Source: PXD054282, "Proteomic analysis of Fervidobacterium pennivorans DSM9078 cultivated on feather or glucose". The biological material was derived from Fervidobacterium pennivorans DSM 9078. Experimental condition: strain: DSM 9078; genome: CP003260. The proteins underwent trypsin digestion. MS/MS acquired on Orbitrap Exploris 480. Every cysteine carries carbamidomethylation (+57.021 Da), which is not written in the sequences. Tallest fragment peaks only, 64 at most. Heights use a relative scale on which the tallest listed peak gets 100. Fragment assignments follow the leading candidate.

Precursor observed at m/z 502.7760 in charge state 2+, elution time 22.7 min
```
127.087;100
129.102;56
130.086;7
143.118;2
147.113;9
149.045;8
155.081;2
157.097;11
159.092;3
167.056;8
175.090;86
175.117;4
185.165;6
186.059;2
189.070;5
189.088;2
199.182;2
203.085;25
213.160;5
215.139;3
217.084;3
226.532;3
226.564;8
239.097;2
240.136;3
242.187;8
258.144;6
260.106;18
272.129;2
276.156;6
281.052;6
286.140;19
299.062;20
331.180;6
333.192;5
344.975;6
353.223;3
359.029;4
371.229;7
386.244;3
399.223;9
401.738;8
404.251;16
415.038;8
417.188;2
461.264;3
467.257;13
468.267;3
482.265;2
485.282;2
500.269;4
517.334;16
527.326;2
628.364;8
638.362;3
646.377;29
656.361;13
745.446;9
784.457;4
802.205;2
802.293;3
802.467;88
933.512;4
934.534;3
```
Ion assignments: 802.467: y7; 175.090: a2; 129.102: y1-18; 646.377: y5; 203.085: b2; 286.140: internal-GVE; 260.106: b3; 517.334: y4; 404.251: y3; 467.257: y8^2; 157.097: internal-GV; 147.113: y1; 399.223: internal-GVEL; 745.446: y6; 242.187: internal-LK; 628.364: y5-18; 401.738: y7^2; 371.229: internal-ELK; 130.086: y1-17; 276.156: y2; 258.144: y2-18; 189.070: internal-MG; 933.512: y8; 500.269: internal-ELKE; 784.457: y7-18; 386.244: y3-18
Plausible peptides:
  AMGVELKEK (99%)
Mods: none
Chemical formula: C43H77N11O14S
Calculated monoisotopic mass: 1003.5372 Da
Precursor error: +0.2 ppm
Explained intensity: 64%
Cleavages seen: 8 of 8
Protein match: glutamate formimidoyltransferase (Ferpe_1011, H9UC77)
Position in protein: 215-223
Observed mass: 1003.537 Da
Order not shown by the fragments: none